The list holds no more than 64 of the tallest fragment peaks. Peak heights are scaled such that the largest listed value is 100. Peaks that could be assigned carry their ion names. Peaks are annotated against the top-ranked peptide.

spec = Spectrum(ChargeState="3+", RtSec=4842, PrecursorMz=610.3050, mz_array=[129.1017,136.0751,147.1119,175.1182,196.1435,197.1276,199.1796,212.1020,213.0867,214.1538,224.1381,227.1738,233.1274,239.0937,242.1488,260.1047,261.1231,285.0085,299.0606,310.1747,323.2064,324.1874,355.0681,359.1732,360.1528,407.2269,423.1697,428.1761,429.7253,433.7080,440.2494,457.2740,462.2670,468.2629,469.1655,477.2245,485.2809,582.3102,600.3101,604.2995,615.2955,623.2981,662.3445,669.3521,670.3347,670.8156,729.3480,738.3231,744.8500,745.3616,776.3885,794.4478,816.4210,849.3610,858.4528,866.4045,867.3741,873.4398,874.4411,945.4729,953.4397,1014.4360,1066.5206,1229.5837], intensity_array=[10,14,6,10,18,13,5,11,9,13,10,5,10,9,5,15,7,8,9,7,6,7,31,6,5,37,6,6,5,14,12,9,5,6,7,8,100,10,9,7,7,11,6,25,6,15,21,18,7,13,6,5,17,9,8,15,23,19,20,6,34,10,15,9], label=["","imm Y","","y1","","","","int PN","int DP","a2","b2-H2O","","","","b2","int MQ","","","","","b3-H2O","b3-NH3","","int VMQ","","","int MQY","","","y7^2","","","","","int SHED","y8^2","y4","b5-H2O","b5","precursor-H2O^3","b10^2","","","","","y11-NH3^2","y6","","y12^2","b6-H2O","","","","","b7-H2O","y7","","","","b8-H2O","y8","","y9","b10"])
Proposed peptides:
- QLVMQYLSHEDPNVR, firm
Modified residues: none | Formula: C79H125N23O25S | Mass error: -0.3 ppm | Share of listed intensity explained: 51% | Protein: V-type proton ATPase subunit H (MEDL_20398, A0A8S3RBV9) | Protein positions: 411-425 | Organism: Mytilus edulis | Neutral mass: 1827.893 Da

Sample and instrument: Organism of origin: Mytilus edulis. Sample conditions: material: digestive gland mitochondria; extract: phosphoprotein enrichment; treatment: hypoxia-reoxygenation (10 min anoxia, 15 min reoxygenation). Enzymatic digestion was performed using trypsin. The spectra were recorded on Q Exactive.